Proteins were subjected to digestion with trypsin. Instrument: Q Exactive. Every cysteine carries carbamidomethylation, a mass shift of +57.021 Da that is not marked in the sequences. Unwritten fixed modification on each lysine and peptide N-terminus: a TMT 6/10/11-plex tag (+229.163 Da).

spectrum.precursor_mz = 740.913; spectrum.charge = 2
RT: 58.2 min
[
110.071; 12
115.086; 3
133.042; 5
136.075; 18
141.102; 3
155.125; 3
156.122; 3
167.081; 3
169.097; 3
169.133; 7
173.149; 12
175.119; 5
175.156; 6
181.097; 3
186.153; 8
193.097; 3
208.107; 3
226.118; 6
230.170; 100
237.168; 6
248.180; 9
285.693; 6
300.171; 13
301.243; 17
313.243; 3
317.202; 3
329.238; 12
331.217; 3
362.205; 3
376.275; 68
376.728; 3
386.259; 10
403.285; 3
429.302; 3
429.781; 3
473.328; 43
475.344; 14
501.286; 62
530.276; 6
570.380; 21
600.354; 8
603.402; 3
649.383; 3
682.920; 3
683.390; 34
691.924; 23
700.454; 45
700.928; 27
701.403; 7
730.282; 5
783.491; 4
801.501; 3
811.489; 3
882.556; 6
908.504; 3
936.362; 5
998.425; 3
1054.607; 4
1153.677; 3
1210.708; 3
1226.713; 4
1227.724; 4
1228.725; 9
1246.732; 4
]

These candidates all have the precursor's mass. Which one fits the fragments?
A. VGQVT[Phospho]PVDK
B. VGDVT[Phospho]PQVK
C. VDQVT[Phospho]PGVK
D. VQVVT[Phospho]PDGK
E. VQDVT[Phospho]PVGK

Best fit: B
Matched b and y ion counts: 3 for A, 8 for B, 3 for C, 2 for D and 2 for E.

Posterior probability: 0.99
Peak identities: 226.12 internal-PQ, 230.17 cleaved tag, 301.24 a1, 329.24 b1, 376.28 y1, 386.26 b2, 475.34 y2, 501.29 b3, 600.35 b4, 603.40 y3, 683.39 b5-H3PO4, 691.92 prec-H3PO4++, 700.45 y4, 783.49 y5-H3PO4, 882.56 y6-H3PO4, 908.50 b7-H3PO4, 1054.61 y8-H3PO4